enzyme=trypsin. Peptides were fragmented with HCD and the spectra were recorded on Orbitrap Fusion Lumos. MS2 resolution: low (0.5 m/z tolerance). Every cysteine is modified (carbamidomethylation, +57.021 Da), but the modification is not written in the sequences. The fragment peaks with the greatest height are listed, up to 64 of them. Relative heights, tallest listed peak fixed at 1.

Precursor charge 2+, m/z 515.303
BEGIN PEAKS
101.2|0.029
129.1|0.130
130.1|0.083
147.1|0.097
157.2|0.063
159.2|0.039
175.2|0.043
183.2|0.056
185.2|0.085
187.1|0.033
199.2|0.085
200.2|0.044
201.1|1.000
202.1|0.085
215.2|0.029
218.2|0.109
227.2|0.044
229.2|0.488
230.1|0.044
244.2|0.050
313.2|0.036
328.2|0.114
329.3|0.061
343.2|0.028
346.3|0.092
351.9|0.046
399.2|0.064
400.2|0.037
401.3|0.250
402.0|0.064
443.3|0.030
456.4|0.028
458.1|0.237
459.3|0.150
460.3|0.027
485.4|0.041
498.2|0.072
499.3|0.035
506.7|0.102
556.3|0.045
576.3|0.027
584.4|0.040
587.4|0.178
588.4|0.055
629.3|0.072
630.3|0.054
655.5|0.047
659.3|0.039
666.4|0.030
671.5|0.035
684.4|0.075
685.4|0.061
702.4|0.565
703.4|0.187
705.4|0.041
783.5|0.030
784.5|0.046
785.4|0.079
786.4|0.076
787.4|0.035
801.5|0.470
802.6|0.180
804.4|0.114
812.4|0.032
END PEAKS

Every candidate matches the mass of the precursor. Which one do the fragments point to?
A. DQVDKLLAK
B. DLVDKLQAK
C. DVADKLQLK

Select B (DLVDKLQAK).

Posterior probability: 99%
Ion assignments: {"y1-H2O": 129.1, "y1": 147.1, "a2": 201.1, "y2": 218.2, "b2": 229.2, "b3": 328.2, "y3": 346.3, "y7(2+)": 401.3, "b4": 443.3, "y8(2+)": 458.1, "precursor-H2O(2+)": 506.7, "y5": 587.4, "y5 iso1": 588.4, "b6-H2O": 666.4, "y6": 702.4, "y6 iso1": 703.4, "y7-H2O": 783.5, "y7": 801.5, "y7 iso1": 802.6, "b7": 812.4}